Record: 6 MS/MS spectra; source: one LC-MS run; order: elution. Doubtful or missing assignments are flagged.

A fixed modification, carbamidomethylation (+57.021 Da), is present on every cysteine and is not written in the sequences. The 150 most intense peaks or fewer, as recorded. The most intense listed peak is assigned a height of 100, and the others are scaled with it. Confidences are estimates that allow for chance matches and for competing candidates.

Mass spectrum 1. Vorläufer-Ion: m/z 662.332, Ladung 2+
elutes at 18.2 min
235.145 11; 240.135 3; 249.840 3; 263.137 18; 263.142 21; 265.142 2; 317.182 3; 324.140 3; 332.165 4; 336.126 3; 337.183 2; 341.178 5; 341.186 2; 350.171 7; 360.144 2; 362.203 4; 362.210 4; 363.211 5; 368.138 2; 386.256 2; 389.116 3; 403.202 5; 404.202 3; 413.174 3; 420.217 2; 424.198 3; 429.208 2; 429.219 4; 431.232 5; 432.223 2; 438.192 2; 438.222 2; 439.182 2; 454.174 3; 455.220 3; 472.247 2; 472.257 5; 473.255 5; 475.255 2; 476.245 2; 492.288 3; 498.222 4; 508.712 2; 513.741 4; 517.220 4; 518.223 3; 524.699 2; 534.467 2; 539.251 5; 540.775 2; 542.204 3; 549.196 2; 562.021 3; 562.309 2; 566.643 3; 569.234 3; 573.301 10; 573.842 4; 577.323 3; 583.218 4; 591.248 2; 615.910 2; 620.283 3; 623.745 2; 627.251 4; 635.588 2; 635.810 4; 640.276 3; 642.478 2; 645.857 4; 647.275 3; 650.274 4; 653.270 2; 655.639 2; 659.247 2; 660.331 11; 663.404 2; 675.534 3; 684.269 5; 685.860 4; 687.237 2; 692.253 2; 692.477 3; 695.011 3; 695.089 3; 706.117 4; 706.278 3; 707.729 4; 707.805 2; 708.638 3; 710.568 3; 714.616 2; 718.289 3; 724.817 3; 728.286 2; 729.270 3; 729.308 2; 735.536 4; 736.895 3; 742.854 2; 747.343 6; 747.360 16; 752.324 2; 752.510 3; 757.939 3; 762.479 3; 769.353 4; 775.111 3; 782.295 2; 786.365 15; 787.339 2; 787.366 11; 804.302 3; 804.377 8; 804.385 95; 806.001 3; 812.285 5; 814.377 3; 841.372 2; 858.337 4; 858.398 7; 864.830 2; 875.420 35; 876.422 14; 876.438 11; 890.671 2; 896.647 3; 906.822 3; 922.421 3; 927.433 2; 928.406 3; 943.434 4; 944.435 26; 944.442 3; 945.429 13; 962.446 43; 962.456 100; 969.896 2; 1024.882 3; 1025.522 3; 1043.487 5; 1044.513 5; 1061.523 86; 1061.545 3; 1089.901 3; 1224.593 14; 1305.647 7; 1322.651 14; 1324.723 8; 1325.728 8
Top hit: VYVSAGSSTNQT[Dehydrated]K (confidence 85%)
Elemental formula: C56H90N16O21 | Bonds covered: 9 of 12 | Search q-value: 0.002 | From protein: Uncharacterized protein (D1632_05015, A0A3M7LFK6)
Peak labels: a2 = 235.145, b2 = 263.137, y3-NH3 = 341.178, internal YVS = 350.171, b3 = 362.210, y9-H2O 2+ = 429.208, b4-H2O = 431.232, y9 2+ = 438.222, y4-NH3 = 455.220, y4 = 472.257, y5 = 573.301, y6 = 660.331, y7 = 747.360, y8-H2O = 786.365, y8-H2O M+1 = 787.366, y8 = 804.385, y9-NH3 = 858.398, y9 = 875.420, y9 M+1 = 876.422, y10-H2O = 944.435, y10 = 962.456, y11-NH3 = 1044.513, y11 = 1061.523, y12 = 1224.593

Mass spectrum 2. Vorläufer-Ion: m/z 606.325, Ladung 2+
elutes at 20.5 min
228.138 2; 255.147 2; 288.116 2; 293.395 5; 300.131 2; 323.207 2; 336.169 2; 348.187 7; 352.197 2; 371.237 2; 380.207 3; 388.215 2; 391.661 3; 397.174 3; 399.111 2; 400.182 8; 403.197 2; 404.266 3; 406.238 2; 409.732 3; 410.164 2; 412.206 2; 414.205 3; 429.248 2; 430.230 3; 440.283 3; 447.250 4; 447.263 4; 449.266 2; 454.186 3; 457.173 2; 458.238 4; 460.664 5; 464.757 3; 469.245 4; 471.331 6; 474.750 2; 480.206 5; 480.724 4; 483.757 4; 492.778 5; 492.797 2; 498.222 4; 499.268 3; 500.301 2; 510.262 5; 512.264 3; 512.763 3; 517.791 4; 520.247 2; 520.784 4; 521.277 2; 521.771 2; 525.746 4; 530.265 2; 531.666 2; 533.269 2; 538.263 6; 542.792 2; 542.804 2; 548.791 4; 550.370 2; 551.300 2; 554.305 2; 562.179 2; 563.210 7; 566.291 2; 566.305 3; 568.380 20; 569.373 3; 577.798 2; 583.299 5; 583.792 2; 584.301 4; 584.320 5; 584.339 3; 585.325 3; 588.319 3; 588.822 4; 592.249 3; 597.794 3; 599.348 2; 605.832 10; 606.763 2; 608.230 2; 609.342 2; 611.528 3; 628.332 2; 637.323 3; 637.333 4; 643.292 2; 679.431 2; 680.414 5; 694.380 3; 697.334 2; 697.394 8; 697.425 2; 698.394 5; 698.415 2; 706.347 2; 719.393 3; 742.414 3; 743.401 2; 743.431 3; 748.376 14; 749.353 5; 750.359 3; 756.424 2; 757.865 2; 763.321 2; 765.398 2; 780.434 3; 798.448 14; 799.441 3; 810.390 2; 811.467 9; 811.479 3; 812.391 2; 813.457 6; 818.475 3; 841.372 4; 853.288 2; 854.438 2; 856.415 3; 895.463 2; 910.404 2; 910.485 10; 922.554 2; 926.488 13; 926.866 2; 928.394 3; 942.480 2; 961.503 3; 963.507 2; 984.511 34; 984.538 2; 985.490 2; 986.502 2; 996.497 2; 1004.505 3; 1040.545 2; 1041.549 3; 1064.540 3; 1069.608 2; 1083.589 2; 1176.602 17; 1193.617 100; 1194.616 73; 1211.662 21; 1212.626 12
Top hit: QVGQ[Deamidated]TIHVNSK (confidence 98%)
Elemental formula: C51H86N16O18 | Bonds covered: 8 of 10 | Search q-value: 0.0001 | From protein: Uncharacterized protein (D1632_12220, A0A3M7L6N7)
Peak labels: b2 = 228.138, y3 = 348.187, internal TIH = 352.197, b4-NH3 = 397.174, b4 = 414.205, y4-H2O = 429.248, y4-NH3 = 430.230, y4 = 447.250, y9-H2O 2+ = 483.757, b5-NH3 = 498.222, b10 2+ = 533.269, y5-H2O = 566.305, y5 = 584.320, y5 M+1 = 585.325, b6 = 628.332, y6 = 697.394, y6 M+1 = 698.394, b7-NH3 = 748.376, b7 = 765.398, y7-H2O = 780.434, y7 = 798.448, y9 = 984.511, y10 = 1083.589

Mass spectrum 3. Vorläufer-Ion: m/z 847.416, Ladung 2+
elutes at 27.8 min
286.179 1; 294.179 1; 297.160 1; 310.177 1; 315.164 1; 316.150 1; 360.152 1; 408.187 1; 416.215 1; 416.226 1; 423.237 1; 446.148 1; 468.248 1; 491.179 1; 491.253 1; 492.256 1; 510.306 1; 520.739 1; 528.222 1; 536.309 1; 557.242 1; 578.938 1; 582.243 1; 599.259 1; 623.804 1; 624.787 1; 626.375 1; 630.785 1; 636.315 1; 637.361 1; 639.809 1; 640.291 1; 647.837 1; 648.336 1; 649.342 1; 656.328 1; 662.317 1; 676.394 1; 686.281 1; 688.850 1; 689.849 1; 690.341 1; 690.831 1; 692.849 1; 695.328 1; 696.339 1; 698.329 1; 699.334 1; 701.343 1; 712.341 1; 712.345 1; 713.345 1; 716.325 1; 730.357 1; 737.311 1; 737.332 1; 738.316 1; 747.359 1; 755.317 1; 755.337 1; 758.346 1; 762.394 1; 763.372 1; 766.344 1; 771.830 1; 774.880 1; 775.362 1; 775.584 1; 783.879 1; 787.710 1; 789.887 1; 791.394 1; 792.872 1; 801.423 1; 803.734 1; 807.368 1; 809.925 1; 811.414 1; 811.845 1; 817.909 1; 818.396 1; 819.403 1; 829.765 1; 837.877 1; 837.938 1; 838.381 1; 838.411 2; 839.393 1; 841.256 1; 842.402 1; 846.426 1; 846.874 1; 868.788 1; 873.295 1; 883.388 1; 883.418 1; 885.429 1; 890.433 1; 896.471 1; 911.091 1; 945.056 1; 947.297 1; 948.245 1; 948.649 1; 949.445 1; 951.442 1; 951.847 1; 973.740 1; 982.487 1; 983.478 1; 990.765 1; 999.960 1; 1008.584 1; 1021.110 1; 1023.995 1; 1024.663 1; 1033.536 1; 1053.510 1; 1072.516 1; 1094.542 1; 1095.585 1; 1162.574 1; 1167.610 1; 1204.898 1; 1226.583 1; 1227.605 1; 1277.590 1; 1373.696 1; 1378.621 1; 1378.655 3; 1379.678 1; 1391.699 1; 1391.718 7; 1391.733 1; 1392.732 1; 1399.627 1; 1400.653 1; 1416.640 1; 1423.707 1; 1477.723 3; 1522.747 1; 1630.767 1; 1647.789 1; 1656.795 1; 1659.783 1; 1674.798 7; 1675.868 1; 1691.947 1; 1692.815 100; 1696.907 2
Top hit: GNMPQAIVKN[Deamidated]GDGTYK (confidence 90%)
Elemental formula: C72H116N20O25S | Bonds covered: 11 of 15 | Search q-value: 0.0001 | From protein: Gliding motility lipoprotein GldJ (gldJ, A0A3M7TE84)
Peak labels: y2 = 310.177, y4 = 468.248, b5 = 528.222, b6-NH3 = 582.243, b6 = 599.259, y6 = 640.291, y12 2+ = 647.837, y12 2+ M+1 = 648.336, b7-NH3 = 695.328, b7 = 712.345, b7 M+1 = 713.345, y7-H2O = 737.311, y7-H2O M+1 = 738.316, y7 = 755.317, b8 = 811.414, precursor-H2O 2+ = 838.411, y8 = 883.418, y9 = 982.487, b11-NH3 = 1094.542, y10 = 1095.585, b12 = 1226.583, y13-H2O = 1373.696, y13 = 1391.718, y13 M+1 = 1392.732, y14 = 1522.747

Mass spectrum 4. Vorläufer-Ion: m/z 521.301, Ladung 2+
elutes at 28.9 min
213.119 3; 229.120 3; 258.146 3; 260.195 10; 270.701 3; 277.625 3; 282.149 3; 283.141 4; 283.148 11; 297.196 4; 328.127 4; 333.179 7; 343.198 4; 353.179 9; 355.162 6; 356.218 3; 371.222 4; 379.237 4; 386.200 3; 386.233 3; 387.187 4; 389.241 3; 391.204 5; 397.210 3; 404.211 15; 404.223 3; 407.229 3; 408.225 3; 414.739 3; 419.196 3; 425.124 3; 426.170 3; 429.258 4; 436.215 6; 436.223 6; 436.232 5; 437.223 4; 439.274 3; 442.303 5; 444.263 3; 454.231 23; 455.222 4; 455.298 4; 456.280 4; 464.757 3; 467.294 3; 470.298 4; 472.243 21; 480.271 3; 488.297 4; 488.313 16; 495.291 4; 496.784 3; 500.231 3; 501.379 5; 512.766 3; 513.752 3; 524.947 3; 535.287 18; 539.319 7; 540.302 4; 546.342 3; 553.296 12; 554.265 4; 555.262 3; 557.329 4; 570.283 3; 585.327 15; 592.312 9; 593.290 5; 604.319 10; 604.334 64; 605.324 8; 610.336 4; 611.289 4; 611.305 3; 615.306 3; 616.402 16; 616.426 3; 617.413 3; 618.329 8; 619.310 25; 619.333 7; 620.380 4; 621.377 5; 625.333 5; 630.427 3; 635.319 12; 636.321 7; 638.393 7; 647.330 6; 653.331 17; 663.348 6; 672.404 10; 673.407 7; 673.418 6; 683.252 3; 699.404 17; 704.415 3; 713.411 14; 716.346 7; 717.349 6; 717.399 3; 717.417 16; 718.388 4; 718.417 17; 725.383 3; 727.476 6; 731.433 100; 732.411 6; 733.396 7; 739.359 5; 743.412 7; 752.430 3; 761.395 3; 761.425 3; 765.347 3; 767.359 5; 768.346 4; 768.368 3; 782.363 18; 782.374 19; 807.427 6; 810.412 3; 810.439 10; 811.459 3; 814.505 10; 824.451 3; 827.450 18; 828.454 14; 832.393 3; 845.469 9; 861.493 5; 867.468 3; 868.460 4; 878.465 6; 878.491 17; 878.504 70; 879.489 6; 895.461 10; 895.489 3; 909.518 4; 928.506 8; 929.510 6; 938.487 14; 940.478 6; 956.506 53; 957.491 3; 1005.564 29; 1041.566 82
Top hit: LT[Dehydrated]QLTVADAK (confidence 20%); alternatively LTQLT[Dehydrated]VADAK (confidence 10%)
These differ only in where the modification sits.
Peak labels, assuming the first: a3 = 297.196, y3 = 333.179, y4-H2O = 386.200, y4-NH3 = 387.187, y4 = 404.211, y9 2+ = 464.757, b5 = 539.319, y6 = 604.334, b6-H2O = 620.380, b6 = 638.393, y7-H2O = 699.404, y7 = 717.417, b8-NH3 = 807.427, b8 = 824.451, y8-H2O = 827.450, y8-H2O M+1 = 828.454, y8 = 845.469, b9-NH3 = 878.465, b9 = 895.489, y9 = 928.506, y9 M+1 = 929.510

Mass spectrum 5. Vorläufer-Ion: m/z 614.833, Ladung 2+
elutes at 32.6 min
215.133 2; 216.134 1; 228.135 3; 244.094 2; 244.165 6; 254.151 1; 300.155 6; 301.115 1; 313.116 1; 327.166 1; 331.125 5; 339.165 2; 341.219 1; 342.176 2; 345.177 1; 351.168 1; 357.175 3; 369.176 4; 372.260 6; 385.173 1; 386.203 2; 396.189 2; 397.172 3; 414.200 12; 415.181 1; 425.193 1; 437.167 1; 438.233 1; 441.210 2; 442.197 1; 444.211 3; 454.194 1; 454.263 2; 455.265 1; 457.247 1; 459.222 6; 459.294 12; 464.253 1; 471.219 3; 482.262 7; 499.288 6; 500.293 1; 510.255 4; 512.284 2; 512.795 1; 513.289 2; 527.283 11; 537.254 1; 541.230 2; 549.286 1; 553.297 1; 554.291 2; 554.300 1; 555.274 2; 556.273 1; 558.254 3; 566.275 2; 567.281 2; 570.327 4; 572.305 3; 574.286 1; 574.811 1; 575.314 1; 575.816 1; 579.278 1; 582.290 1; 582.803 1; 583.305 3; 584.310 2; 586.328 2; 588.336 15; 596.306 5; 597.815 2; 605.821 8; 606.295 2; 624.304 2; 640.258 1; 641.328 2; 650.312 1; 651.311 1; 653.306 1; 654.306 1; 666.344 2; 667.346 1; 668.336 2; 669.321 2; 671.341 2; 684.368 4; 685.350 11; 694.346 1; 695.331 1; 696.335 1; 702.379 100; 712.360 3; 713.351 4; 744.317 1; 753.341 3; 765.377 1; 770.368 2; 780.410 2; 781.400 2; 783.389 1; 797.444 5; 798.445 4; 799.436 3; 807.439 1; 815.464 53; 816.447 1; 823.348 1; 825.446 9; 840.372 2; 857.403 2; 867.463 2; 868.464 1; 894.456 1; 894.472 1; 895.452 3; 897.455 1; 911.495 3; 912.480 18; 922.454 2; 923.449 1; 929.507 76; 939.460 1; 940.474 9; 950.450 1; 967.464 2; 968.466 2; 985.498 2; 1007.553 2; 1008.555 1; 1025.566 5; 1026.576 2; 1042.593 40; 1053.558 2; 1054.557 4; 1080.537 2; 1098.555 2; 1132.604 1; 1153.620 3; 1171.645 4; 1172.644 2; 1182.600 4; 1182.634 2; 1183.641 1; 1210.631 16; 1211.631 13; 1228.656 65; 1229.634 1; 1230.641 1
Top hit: GELNINESKPK (confidence 99%)
Elemental formula: C52H89N15O19 | Bonds covered: 9 of 10 | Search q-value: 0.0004
Peak labels: internal SK = 216.134, internal LN = 228.135, internal NE = 244.094, y2 = 244.165, b3 = 300.155, internal NES-H2O = 313.116, internal ESK-H2O = 327.166, internal NES = 331.125, internal ELN-H2O = 339.165, internal LNI = 341.219, internal NIN = 342.176, internal ESK = 345.177, internal ELN = 357.175, y3 = 372.260, a4 = 386.203, b4-H2O = 396.189, b4-NH3 = 397.172, b4 = 414.200, internal INES = 444.211, internal LNIN = 455.265, internal NESK = 459.222, y4 = 459.294, internal NINE = 471.219, a5 = 499.288, a5 M+1 = 500.293, b5-NH3 = 510.255, y9-H2O 2+ = 512.795, b5 = 527.283, y5-H2O = 570.327, y10 2+ = 586.328, y5 = 588.336, precursor-H2O 2+ = 605.821, b6-NH3 = 624.304, b6 = 641.328, y6-H2O = 684.368, y6-NH3 = 685.350, y6 = 702.379, b7-NH3 = 753.341, b7 = 770.368, y7-H2O = 797.444, y7-H2O M+1 = 798.445, y7 = 815.464, b8-NH3 = 840.372, b8 = 857.403, y8-H2O = 911.495, y8-NH3 = 912.480, y8 = 929.507, b9 = 985.498, y9-NH3 = 1025.566, y9-NH3 M+1 = 1026.576, y9 = 1042.593, y10-H2O = 1153.620, y10 = 1171.645, y10 M+1 = 1172.644, precursor = 1228.656

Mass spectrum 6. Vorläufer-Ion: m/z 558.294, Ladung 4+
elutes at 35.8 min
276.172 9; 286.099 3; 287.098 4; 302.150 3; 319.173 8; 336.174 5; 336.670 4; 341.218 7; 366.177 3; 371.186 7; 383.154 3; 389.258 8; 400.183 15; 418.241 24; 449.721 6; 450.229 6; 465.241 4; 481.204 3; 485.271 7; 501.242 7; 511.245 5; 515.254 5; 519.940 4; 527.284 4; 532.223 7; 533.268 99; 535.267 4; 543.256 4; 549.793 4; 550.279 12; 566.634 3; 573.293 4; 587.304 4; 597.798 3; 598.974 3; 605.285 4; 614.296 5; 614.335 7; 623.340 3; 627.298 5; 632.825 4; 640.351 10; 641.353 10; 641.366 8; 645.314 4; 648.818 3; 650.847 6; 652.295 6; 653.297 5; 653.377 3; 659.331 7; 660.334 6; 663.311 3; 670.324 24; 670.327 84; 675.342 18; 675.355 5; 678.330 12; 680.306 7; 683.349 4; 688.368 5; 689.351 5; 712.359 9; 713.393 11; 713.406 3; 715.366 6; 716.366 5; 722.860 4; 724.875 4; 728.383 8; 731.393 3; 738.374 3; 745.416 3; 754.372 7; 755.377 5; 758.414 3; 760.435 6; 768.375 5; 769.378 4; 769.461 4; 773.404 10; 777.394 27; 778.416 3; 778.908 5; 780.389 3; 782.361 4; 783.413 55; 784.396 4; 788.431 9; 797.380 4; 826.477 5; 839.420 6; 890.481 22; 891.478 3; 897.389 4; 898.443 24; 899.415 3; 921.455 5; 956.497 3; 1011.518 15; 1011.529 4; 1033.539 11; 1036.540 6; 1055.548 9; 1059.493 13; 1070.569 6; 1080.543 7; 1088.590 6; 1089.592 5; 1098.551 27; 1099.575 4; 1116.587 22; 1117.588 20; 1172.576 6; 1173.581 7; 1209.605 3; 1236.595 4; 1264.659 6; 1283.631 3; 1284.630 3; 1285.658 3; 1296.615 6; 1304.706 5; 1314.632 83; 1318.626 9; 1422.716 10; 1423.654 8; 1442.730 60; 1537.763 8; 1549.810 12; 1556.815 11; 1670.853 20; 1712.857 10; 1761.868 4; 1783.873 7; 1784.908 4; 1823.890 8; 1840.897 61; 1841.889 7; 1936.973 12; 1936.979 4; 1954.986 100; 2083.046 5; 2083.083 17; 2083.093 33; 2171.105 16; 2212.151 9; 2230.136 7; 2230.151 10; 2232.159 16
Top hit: FKLGNN[Deamidated]LKSESIDIHDVSGR (confidence 55%); alternatively FKLGN[Deamidated]NLKSESIDIHDVSGR (confidence 45%)
These differ only in where the modification sits.
From protein: T9SS C-terminal target domain-containing protein (D1632_14900, A0A3M7L9F9)
Peak labels, assuming the first: b2 = 276.172, internal GNN[Deamidated] = 287.098, y3-NH3 = 302.150, y3 = 319.173, internal DIH = 366.177, b3 = 389.258, internal LGNN[Deamidated] = 400.183, y4 = 418.241, y8 2+ = 449.721, internal DIHD = 481.204, y5-H2O = 515.254, y5 = 533.268, b15 3+ = 566.634, y11-H2O 2+ = 605.285, y11 2+ = 614.296, y12-H2O 2+ = 648.818, y6 = 670.327, b6 = 675.342, b13-H2O 2+ = 715.366, a7 = 760.435, y14 2+ = 778.416, y7 = 783.413, b7 = 788.431, y8 = 898.443, y17 2+ = 921.455, b17 2+ = 956.497, y9 = 1011.518, y19-NH3 2+ = 1033.539, y10-H2O = 1080.543, y10 = 1098.551, y11-H2O = 1209.605, y12-H2O = 1296.615, y12 = 1314.632, y13 = 1442.730, y15 = 1670.853, y16 = 1784.908, y17-H2O = 1823.890, y18-H2O = 1936.973, y18 = 1954.986, y19 = 2083.083, precursor = 2230.151

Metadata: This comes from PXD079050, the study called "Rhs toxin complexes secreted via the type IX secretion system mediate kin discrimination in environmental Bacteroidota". Taxon: Chryseobacterium nematophagum. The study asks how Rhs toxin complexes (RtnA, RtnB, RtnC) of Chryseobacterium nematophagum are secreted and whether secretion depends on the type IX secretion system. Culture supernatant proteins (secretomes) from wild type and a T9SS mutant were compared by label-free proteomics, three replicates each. Conditions of this sample: material: culture supernatant (secreted proteins); genotype: wild type; time: overnight culture; extract: TCA precipitation. Digestion of the proteins employed trypsin. Instrument: timsTOF HT.